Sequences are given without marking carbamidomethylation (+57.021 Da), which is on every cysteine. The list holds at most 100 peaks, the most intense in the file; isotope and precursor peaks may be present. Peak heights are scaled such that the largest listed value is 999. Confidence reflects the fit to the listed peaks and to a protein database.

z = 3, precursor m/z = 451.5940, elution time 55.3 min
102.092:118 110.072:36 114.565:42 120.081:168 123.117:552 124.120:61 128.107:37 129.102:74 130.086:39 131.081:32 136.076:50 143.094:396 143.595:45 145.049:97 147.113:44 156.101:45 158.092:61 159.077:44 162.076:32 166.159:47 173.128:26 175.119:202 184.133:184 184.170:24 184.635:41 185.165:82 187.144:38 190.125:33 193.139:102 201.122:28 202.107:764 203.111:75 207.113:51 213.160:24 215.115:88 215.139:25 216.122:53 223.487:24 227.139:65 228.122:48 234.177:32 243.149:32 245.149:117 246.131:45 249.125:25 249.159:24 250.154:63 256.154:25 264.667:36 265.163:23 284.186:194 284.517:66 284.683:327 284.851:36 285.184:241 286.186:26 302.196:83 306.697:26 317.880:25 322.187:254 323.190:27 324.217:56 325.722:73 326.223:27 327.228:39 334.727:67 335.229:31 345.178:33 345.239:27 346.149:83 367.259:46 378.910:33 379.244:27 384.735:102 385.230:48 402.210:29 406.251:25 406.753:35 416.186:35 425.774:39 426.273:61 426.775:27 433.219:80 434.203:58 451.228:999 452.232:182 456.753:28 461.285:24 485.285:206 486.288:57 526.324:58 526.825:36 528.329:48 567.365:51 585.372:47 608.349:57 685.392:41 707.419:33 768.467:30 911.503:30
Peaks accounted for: [(175.119, "y1+"), (461.285, "y4+"), (608.349, "y5+"), (707.419, "y6+"), (911.503, "y8+"), (213.160, "b2+"), (158.092, "y1-NH3+"), (185.165, "a2+"), (120.081, "F immonium")]
Top hit: VLSAAGFVFTGKR
Reliability: probable
Modified residues: none | Calculated mass: 1351.7612 Da | Precursor error: -0.8 ppm | Bond coverage: 6 of 12 | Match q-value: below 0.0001 | Precursor neutral mass: 1351.760 Da | Order taken from the database: V1-L2, S3-A5, G6-F7, T10-K12

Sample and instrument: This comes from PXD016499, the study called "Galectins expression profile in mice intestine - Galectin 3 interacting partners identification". Sample species: Mus musculus. Digest: trypsin. MS/MS fragmentation: HCD.